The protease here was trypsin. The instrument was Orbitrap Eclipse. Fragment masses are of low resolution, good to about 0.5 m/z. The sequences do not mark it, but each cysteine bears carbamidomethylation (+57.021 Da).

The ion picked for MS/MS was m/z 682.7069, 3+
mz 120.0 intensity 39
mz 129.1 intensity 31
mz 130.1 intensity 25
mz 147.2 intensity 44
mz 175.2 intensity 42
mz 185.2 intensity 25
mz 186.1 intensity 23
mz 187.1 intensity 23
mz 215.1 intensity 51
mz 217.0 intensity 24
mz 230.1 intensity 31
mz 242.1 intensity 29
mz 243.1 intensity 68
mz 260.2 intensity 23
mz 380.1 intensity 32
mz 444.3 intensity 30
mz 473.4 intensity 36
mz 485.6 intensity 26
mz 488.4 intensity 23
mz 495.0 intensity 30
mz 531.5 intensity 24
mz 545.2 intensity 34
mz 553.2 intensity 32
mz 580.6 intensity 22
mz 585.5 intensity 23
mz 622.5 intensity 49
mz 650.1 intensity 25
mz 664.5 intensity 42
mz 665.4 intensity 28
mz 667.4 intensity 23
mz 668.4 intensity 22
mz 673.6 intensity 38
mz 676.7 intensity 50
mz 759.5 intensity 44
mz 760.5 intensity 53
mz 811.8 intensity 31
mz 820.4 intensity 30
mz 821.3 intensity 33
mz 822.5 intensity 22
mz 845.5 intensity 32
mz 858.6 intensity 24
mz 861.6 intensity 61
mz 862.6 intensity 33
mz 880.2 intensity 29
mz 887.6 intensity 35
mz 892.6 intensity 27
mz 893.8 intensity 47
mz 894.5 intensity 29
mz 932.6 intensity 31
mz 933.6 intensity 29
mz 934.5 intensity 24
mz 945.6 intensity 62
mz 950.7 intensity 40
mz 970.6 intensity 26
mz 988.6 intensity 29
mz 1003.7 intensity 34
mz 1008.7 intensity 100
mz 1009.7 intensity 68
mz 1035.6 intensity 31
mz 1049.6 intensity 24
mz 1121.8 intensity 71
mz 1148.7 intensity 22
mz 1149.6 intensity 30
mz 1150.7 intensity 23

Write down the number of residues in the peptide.
Peptide length = 17 residues.

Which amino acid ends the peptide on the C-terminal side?
Lysine, written K.

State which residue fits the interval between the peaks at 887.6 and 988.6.
The separation is 101.0, consistent with threonine (T) at residue mass 101.0.

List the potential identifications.
LDRLPYETISVHSQFLK (very strong, 99%)

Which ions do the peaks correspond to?
ion	m/z
y8	945.6
p-18(3+)	676.7
y5	622.5
y6	759.5
y1	147.2
b16(2+)	950.7
imm(F)	120.0
y8(2+)	473.4
b7	887.6
b14(2+)	820.4
b8(2+)	495.0
b7(2+)	444.3
b8	988.6
b8-18	970.6
y7	858.6
y2	260.2
y10(2+)	580.6